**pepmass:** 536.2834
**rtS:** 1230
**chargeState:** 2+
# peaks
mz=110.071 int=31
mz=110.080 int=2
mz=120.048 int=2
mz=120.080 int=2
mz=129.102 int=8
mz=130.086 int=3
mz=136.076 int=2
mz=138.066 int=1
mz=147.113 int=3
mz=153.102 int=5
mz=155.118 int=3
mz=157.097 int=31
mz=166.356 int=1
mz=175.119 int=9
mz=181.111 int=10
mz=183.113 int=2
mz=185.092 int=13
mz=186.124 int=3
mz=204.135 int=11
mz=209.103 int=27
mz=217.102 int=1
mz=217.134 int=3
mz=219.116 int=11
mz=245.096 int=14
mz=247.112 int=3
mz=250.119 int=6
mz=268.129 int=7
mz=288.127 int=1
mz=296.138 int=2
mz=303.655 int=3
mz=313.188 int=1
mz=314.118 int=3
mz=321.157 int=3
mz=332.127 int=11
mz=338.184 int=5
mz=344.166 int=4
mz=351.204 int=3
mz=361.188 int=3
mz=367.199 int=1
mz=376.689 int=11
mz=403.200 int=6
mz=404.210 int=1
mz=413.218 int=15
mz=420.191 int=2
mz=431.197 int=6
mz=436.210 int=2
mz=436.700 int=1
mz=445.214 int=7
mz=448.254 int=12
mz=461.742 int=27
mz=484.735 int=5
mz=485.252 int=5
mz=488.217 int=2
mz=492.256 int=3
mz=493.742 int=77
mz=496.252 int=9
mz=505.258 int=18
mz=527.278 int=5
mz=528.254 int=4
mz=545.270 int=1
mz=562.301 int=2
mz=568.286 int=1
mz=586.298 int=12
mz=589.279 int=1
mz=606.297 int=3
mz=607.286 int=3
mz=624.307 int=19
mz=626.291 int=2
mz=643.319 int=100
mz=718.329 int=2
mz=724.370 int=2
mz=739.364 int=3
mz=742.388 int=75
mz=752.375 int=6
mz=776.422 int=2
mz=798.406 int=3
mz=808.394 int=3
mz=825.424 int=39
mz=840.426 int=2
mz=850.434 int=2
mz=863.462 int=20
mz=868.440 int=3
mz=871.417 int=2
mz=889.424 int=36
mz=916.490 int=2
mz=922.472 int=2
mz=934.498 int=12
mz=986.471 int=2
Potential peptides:
1. HASLTNPFGK, probability 0.99
Modified residues: none | Formula: C48H74N14O14 | Calculated mass: 1070.5509 Da | Organism: Homo sapiens | Measured neutral mass: 1070.552 Da | Residues whose order the peaks leave open: L4-T5
Ions assigned: {"110.07": "imm H", "120.08": "imm F", "129.10": "y1-H2O", "130.09": "y1-NH3", "147.11": "y1", "181.11": "a2", "186.12": "y2-H2O", "204.14": "y2", "209.10": "b2", "296.14": "b3", "303.66": "b6-H2O^2+", "351.20": "y3", "361.19": "b7^2+", "448.25": "y4", "492.26": "b5-H2O", "527.28": "precursor-H2O^2+", "545.27": "y5-NH3", "562.30": "y5", "606.30": "b6-H2O", "607.29": "b6-NH3", "624.31": "b6", "776.42": "y7", "850.43": "b8-H2O", "863.46": "y8", "868.44": "b8", "916.49": "y9-H2O", "934.50": "y9"}

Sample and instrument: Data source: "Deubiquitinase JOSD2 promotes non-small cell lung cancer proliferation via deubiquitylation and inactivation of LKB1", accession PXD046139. Source organism: Homo sapiens. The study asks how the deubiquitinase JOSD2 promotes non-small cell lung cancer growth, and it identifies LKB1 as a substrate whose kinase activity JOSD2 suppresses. The digesting enzyme was trypsin. Fragmentation was carried out by HCD, with Q Exactive Plus as the instrument.